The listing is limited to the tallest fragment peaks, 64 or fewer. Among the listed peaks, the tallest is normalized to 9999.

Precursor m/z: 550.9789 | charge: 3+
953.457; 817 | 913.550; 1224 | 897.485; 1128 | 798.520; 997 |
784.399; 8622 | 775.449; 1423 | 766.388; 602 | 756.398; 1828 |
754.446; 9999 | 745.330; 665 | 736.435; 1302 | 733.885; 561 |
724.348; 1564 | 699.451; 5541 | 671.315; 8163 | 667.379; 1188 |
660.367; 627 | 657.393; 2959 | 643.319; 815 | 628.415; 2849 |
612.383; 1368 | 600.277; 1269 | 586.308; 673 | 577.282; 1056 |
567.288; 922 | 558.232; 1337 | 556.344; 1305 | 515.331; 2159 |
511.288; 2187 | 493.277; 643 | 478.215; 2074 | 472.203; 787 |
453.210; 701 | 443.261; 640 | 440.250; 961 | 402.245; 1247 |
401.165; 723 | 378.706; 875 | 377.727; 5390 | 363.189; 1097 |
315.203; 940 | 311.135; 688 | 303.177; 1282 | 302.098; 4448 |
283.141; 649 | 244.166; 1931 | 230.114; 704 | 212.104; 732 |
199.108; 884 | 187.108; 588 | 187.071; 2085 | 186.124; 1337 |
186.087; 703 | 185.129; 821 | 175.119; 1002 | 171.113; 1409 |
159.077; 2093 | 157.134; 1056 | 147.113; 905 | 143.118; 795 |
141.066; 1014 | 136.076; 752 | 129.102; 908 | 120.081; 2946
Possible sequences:
#1 ISDHFAIIPTLQAPK [very high, 99%]
Modifications: none
Bond coverage: 11 of 14
Taxon: Cupriavidus necator
Observed mass: 1649.915 Da
Residues whose order the peaks leave open: I1-H4
Explained peaks:
- 120.081: immonium F
- 129.102: y1-H2O
- 147.113: y1
- 157.134: internal-AI-CO
- 171.113: internal-PT-CO
- 185.129: internal-AI
- 199.108: internal-PT
- 244.166: y2
- 315.203: y3
- 377.727: y7^2+
- 440.250: internal-PTLQ
- 443.261: y4
- 453.210: b4
- 511.288: internal-PTLQA
- 556.344: y5
- 600.277: b5
- 643.319: a6
- 657.393: y6
- 671.315: b6
- 736.435: y7-H2O
- 754.446: y7
- 766.388: b7-H2O
- 784.399: b7
- 897.485: b8

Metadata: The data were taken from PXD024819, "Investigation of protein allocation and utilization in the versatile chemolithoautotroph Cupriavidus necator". In terms of species, the sample is from Cupriavidus necator H16. Experimental condition: strain: H16 (DSM 428); genome: GCA_000009285.2; material: whole cells; setting: chemostat steady state; medium: minimal medium, ammonium limitation (fructose carbon source); dilution rate: 0.25 per hour. The proteins had been digested by trypsin. Setup: Q Exactive HF, HCD.